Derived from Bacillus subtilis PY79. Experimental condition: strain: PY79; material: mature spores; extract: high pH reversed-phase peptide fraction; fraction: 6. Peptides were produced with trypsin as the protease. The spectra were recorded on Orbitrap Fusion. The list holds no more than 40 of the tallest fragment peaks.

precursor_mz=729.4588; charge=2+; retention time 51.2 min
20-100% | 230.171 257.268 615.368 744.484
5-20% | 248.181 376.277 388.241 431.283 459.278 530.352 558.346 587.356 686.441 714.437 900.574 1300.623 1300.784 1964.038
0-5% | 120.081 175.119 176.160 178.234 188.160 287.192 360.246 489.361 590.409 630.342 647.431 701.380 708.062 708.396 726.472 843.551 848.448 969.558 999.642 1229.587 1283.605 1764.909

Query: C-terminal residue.
K, that is, lysine.

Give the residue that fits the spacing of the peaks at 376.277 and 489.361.
The two peaks differ by 113.084; this matches leucine or isoleucine (L/I), residue mass 113.084.

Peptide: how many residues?
11 residues long.

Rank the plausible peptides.
[TMT6plex]-GTAVGVPGTLK[TMT6plex]
Est. probability: 0.99

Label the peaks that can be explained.
744.484 -> y5, 615.368 -> b5, 230.171 -> whole tag, 714.437 -> b6, 459.278 -> b3, 686.441 -> a6, 376.277 -> y1, 558.346 -> b4, 388.241 -> b2, 900.574 -> y7, 530.352 -> a4, 431.283 -> a3, 287.192 -> b1, 489.361 -> y2, 360.246 -> a2, 843.551 -> y6, 969.558 -> b9, 647.431 -> y4, 999.642 -> y8, 590.409 -> y3, 726.472 -> y5-H2O